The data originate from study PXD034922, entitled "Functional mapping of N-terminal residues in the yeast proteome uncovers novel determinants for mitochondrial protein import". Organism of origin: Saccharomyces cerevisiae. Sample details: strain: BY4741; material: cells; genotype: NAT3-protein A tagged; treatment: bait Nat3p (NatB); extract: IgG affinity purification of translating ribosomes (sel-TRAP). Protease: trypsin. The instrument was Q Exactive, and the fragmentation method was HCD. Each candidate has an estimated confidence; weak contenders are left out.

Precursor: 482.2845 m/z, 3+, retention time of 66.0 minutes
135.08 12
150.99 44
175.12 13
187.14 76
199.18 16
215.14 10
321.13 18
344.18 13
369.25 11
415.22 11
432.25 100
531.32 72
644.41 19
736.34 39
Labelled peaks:
| m/z | ion |
|---|---|
| 175.12 | y1+ |
| 432.25 | y4+ |
| 531.32 | y5+ |
| 644.41 | y6+ |
| 215.14 | b2+ |
| 344.18 | b3+ |
| 415.22 | b4+ |
| 187.14 | a2+ |
Peptide: TLEAITATLVGTVR
Match confidence: 99%
Modifications: none
Calculated mass: 1443.8297 Da
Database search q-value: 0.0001
Precursor neutral mass: 1443.832 Da
Residues whose order the peaks leave open: T1-L2, I5-T8, G11-V13